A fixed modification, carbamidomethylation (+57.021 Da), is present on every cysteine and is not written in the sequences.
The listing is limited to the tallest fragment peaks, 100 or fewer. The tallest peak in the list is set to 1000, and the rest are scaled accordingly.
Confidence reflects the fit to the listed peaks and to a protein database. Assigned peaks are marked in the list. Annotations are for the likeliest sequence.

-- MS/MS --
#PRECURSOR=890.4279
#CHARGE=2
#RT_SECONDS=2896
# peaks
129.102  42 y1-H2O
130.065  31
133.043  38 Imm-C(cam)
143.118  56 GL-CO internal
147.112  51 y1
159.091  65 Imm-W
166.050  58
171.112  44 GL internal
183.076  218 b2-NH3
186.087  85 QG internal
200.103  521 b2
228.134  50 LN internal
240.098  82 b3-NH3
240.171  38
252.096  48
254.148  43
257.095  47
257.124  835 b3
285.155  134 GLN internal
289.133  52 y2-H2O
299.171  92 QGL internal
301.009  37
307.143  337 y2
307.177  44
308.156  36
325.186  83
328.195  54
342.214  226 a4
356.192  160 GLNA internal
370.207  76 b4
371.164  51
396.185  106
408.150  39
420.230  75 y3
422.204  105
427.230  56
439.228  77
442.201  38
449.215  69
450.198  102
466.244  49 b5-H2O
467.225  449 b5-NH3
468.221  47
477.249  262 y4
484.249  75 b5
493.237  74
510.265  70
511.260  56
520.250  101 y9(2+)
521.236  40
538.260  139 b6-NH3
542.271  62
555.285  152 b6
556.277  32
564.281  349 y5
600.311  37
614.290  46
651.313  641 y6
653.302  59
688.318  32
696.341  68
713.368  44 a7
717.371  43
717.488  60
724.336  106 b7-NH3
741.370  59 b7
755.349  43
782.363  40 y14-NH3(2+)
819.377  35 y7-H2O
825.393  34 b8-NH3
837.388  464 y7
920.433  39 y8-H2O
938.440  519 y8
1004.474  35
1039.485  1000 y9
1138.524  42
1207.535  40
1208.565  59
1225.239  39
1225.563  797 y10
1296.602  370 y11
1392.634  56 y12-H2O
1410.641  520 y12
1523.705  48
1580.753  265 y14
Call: AQGLNAWTTWSSGLCK
Reliability: very strong
Also possible: none in contention
Molecular formula: C78H118N22O24S; Precursor mass error: +0.1 ppm; Share of listed intensity explained: 82%; Protein: Transglycosylase SLT domain-containing protein (DDB_G0278563, Q54XV8); Protein positions: 107-122; Taxon: Dictyostelium discoideum; Residues the ladder does not order: A1-Q2

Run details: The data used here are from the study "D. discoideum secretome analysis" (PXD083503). The sample under study is from Dictyostelium discoideum. Experimental condition: material: culture supernatant (secretome); treatment: starvation; time: 6 h; medium: phosphate buffer-sorbitol with 100 µM CaCl2. Digest: trypsin. For these measurements the instrument was Q Exactive.